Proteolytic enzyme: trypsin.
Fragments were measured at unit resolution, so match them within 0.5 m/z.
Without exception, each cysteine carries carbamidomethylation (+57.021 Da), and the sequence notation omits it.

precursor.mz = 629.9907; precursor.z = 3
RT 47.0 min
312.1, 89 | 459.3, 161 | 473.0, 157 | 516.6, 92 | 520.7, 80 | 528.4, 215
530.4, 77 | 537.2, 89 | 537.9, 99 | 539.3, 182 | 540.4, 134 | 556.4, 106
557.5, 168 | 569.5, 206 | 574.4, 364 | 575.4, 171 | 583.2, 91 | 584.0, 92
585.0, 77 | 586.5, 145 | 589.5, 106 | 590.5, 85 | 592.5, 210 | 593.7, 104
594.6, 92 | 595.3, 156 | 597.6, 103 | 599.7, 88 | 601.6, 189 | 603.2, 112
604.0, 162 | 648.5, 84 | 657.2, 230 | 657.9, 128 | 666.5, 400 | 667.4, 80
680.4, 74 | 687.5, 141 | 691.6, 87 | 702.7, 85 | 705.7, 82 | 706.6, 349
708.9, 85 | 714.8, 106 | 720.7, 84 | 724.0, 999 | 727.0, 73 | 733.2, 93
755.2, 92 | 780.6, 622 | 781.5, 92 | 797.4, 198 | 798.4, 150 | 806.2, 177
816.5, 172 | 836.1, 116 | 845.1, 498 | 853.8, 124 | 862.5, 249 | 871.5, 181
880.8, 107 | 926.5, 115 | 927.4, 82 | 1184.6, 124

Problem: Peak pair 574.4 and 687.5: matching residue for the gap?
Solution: Here the gap is 113.1, a match for leucine or isoleucine (L/I) with its residue mass of 113.1.

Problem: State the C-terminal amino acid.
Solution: K, that is, lysine.

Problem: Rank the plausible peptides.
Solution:
  QAELDEEEKEIDAKLK | 99%

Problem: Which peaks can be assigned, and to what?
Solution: 312.1 b3-NH3, 459.3 y4, 473.0 y8 2+ or b8 2+, 537.2 y9 2+ or b9 2+, 539.3 b5-H2O, 556.4 y5-H2O, 574.4 y5, 575.4 y5 isotope, 601.6 b10 2+, 666.5 y11 2+, 687.5 y6, 706.6 b12-H2O 2+, 724.0 y12 2+, 780.6 y13 2+, 797.4 b7-H2O, 816.5 y7, 845.1 y14 2+, 871.5 b15 2+ or y15-H2O 2+, 880.8 y15 2+

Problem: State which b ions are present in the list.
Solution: b10.

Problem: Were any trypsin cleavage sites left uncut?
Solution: The enzyme failed to cut after K9 and K14, giving a count of 2.

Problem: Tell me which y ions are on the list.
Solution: y4, y5, y6, y7, y11, y12, y13, y14 and y15.